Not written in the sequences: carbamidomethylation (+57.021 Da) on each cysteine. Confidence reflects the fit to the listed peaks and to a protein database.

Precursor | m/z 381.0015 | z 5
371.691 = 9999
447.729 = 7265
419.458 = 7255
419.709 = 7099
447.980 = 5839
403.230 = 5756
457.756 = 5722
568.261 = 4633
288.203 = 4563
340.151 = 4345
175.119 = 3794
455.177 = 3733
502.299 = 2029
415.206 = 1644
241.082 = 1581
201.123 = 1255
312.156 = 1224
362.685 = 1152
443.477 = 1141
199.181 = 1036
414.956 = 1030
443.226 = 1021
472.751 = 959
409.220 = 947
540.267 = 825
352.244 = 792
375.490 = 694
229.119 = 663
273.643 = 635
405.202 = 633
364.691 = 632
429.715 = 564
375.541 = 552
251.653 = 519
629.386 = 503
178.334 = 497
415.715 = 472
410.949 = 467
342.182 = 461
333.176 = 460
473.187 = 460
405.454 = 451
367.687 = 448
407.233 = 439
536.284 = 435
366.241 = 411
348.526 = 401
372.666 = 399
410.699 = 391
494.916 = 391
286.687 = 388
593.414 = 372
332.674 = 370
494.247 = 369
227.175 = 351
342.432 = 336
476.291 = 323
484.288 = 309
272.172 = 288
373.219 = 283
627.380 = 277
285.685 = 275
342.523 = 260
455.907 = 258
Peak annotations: y1 at 175.119; a2 at 199.181; y8(2+) at 472.751; b8(2+) at 429.715; y4 at 536.284; y9(3+) at 348.526; y13(3+) at 494.247; b2 at 227.175; y2 at 272.172; y3 at 373.219; b13(3+) at 455.907
Candidate: LIGHGQDHVGTLHYTPR
Chance of being right: 0.90
Theoretical neutral mass: 1899.9704 Da
Explained intensity: 8%
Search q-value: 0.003
Taxon: Staphylococcus aureus

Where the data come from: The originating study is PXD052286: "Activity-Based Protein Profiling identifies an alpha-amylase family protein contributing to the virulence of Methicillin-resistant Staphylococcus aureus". The sample was taken from Staphylococcus aureus. The sample: strain: USA300 JE2; material: cells; medium: tryptic soy agar with 100 mM MgCl2; time: 24 h growth; extract: streptavidin enrichment of probe-labelled proteins. The protein sample was treated with trypsin for digestion. These are CID spectra acquired on LTQ Orbitrap.